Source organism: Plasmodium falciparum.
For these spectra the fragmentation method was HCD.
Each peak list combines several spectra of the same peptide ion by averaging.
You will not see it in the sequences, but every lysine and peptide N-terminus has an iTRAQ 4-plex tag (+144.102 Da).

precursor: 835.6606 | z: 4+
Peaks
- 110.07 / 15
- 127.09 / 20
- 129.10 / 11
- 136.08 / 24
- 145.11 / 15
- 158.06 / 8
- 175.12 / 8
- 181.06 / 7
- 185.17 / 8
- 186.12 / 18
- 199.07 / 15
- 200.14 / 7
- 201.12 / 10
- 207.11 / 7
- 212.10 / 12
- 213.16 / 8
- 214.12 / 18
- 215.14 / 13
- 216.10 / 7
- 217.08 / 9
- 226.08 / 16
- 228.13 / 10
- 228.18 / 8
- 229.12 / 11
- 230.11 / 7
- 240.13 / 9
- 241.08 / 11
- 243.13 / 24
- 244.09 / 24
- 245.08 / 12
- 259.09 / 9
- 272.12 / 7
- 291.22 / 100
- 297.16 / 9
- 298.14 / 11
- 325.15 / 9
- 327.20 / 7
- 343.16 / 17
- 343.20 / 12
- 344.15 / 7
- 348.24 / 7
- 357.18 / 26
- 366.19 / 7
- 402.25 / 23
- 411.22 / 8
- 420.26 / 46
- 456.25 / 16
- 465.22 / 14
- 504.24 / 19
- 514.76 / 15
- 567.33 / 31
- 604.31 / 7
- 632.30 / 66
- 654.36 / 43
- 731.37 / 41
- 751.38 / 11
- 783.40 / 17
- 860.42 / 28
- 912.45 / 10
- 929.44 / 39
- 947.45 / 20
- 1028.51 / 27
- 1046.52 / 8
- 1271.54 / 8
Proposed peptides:
- ETEQVESVLENVIENVLDDEEQSFEK	90%
Formula: C137[13C]6H227N33[15N]2O56
Theoretical neutral mass: 3338.6133 Da
Explained intensity: 75%
Cleavages seen: 10 of 25
Order not fixed by the main ion series: E1-E3, L9-Q22
Peak assignments:
* 145.11 = intact tag
* 185.17 = VL-CO internal
* 186.12 = NV-CO internal
* 199.07 = ES-H2O internal
* 200.14 = QV-CO internal
* 201.12 = VE-CO internal
* 213.16 = VL internal
* 214.12 = NV internal
* 215.14 = LE-CO internal
* 216.10 = QS internal
* 217.08 = ES internal
* 226.08 = EN-H2O internal
* 228.13 = QV internal
* 229.12 = VE internal
* 241.08 = EE-H2O internal
* 243.13 = LE internal
* 244.09 = EN internal
* 245.08 = DE internal
* 259.09 = EE internal
* 291.22 = y1
* 325.15 = ENV-H2O internal
* 327.20 = NVI internal
* 343.16 = ENV internal
* 344.15 = LDD internal
* 357.18 = EQV internal
* 402.25 = y2-H2O
* 420.26 = y2
* 456.25 = VLEN internal
* 504.24 = b3
* 567.33 = y3
* 604.31 = a4
* 632.30 = b4
* 654.36 = y4
* 731.37 = b5
* 860.42 = b6
* 929.44 = b7-H2O
* 947.45 = b7
* 1028.51 = b8-H2O
* 1046.52 = b8